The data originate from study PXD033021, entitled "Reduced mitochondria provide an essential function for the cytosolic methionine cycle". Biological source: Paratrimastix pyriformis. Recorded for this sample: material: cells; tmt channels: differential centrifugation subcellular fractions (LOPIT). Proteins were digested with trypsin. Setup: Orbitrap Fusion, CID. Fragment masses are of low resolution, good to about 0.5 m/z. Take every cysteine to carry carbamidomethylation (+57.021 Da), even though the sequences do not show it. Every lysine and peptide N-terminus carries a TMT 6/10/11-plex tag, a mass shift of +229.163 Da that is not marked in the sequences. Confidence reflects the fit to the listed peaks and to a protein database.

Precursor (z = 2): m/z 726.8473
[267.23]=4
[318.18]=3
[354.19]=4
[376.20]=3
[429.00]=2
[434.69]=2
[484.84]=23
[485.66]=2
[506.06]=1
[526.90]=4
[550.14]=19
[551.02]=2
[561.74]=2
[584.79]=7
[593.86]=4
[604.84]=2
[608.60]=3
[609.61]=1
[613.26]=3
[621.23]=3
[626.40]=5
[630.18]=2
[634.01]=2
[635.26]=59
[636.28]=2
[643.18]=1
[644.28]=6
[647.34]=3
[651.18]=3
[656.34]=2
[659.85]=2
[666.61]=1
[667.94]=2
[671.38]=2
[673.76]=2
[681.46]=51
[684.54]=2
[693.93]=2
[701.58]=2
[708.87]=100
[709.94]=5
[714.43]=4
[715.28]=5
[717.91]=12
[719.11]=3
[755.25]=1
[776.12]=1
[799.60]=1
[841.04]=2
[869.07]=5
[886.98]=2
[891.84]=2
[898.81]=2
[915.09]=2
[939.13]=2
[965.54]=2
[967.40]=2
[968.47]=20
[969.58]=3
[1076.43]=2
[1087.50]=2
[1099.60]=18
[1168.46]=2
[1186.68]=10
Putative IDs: {"FCFANVMSTF": "99%"}
Modifications: only the fixed ones
Chemical formula: C64[13C]4H98N13[15N]O17S2
Monoisotopic mass: 1451.6780 Da
Matched intensity: 16%
Bonds covered: 4 of 9
Protein match: Copii-coated vesicle protein (PAPYR_4655, A0ABQ8UJE8)
Location: 90-99
Species: Paratrimastix pyriformis
Neutral mass: 1451.680 Da
Residues the ladder does not order: F1-F3, A4-V6, T9-F10
Peak assignments: 267.23 (y2); 354.19 (y3); 684.54 (b3); 717.91 (prec-H2O++); 968.47 (b6); 969.58 (b6 isotope); 1099.60 (b7); 1186.68 (b8)